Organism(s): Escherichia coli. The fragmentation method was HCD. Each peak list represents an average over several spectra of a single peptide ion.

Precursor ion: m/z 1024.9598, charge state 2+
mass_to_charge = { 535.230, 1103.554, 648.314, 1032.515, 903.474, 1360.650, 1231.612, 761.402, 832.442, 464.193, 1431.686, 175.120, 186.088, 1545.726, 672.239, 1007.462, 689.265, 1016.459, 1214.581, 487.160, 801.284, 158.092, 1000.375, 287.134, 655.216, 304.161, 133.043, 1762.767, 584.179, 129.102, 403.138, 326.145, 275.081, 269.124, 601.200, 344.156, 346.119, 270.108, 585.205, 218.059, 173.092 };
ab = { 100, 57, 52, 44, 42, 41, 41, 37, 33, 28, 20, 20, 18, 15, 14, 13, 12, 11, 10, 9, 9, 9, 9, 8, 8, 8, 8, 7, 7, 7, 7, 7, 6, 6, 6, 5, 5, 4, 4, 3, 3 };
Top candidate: NATGC(cam)NAEQAEAALIAC(cam)ER
How sure: almost certain
Alternatives: none found
Modifications: carbamidomethylation on C5 and carbamidomethylation on C17
Cleavages seen: 17 of 18
Stretches of unproven order: N1-A2
Fragment matches:
- y4, 535.230
- y10, 1103.554
- y5, 648.314
- y9, 1032.515
- y8, 903.474
- y12, 1360.650
- y11, 1231.612
- y6, 761.402
- y7, 832.442
- y3, 464.193
- y13, 1431.686
- y1, 175.120
- b2, 186.088
- y14, 1545.726
- b7-NH3, 672.239
- b7, 689.265
- parent-NH3^2+, 1016.459
- y11-NH3, 1214.581
- b5-NH3, 487.160
- b8-NH3, 801.284
- a2, 158.092
- b10-NH3, 1000.375
- b3, 287.134
- y2, 304.161
- C(cam) immonium, 133.043
- y16, 1762.767
- int GC(cam)NA, 403.138
- b4-H2O, 326.145
- int C(cam)N, 275.081
- b3-H2O, 269.124
- b6-NH3, 601.200
- b4, 344.156
- int C(cam)NA, 346.119
- b3-NH3, 270.108
- int GC(cam), 218.059
- int AT, 173.092